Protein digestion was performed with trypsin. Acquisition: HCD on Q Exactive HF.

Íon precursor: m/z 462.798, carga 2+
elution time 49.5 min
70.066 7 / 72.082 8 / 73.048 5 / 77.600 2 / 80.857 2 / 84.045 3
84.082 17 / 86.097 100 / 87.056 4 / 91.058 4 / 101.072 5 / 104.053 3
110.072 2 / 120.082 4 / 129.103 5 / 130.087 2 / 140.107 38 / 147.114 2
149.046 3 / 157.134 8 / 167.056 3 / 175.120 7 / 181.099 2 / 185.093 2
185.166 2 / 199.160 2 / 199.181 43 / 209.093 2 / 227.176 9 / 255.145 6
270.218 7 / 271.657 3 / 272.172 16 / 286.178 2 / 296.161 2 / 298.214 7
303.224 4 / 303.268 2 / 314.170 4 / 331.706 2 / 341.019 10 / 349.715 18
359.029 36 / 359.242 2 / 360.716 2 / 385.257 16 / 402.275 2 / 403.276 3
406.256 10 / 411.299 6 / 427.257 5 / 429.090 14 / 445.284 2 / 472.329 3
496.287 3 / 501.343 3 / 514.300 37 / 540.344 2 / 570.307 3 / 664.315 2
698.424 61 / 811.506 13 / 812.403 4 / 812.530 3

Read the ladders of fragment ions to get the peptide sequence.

A precursor at m/z 462.798 with charge 2+ means a neutral mass of 923.581 Da.

y series, read from the C-terminus, beginning at water plus a proton (19.018):
y1 175.120: +156.102 = R
y2 272.172: +97.052 = P
y3 385.257: +113.085 = L/I
y4 514.300: +129.043 = E
y? 698.424: +184.124 = possibly A + L/I
y? 811.506: +113.082 = L/I
MH+ exceeds the last y ion by 113.08, corresponding to L/I

b ladder from the N-terminus, baseline proton = 1.007:
b2 227.176: +226.169 = a mass that would fit L/I + L/I
b? 411.299: +184.123 = possibly A + L/I
b? 540.344: +129.045 = E
Mass difference, last b ion to MH+ minus H2O: 366.23 = an unresolved gap

The steps fix LL<gap 184.123>ELPR, where a mass stands for residues that they leave open. L = Leu or Ile.

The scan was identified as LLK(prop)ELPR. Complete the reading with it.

- K(prop): calculated 184.121, observed 184.123
Calculated mass 923.580 Da; observed 923.581 Da.

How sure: 0.90
Interpreted peaks:
| m/z | ion |
|---|---|
| 175.120 | y1 |
| 272.172 | y2 |
| 385.257 | y3 |
| 514.300 | y4 |
| 698.424 | y5 |
| 349.715 | y5++ |
| 811.506 | y6 |
| 406.256 | y6++ |
| 227.176 | b2 |
| 411.299 | b3 |
| 540.344 | b4 |
| 255.145 | y2-NH3 |
| 496.287 | y4-H2O |
| 199.181 | a2 |
| 270.218 | internal LK(prop)-CO |
| 286.178 | internal K(prop)E-CO |
| 296.161 | internal K(prop)E-H2O |
| 298.214 | internal LK(prop) |
| 314.170 | internal K(prop)E |
| 427.257 | internal LK(prop)E |
| 70.066 | imm P |
| 84.045 | imm E-H2O |
| 86.097 | imm L/I |